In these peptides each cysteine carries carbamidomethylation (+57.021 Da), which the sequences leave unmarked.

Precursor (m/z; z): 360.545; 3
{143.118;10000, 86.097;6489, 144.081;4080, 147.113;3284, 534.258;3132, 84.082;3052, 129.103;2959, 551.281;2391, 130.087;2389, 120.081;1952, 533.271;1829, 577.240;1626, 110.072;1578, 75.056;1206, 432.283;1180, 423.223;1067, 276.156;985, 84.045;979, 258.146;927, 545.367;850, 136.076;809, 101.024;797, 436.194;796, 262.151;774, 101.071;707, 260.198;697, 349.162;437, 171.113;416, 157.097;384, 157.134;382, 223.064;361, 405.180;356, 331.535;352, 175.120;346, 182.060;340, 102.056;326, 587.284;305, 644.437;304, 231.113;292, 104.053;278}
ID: SPNHVLATIK
Match probability: 99%
Other contenders: n/a
PTMs: none | Elemental formula: C48H82N14O14 | Cleavages seen: 6 of 9 | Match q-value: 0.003 | Order taken from the database: P2-H4, A7-T8
Annotated peaks:
{143.118;10000 [?], 86.097;6489 [L/I immonium], 144.081;4080 [?], 147.113;3284 [y1], 534.258;3132 [?], 84.082;3052 [K-NH3 immonium], 129.103;2959 [y1-H2O], 551.281;2391 [?], 130.087;2389 [y1-NH3], 120.081;1952 [?], 533.271;1829 [?], 577.240;1626 [?], 110.072;1578 [H immonium], 75.056;1206 [?], 432.283;1180 [y4], 423.223;1067 [?], 276.156;985 [?], 84.045;979 [?], 258.146;927 [?], 545.367;850 [y5], 136.076;809 [?], 101.024;797 [?], 436.194;796 [b4], 262.151;774 [?], 101.071;707 [?], 260.198;697 [y2], 349.162;437 [int PNH], 171.113;416 [?], 157.097;384 [a2], 157.134;382 [?], 223.064;361 [?], 405.180;356 [?], 331.535;352 [y9 3+], 175.120;346 [?], 182.060;340 [?], 102.056;326 [?], 587.284;305 [?], 644.437;304 [y6], 231.113;292 [?], 104.053;278 [?]}

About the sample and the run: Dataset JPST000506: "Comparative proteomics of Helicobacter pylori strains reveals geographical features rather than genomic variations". Experimental condition: organism: Helicobacter pylori. Digestion was done with trypsin.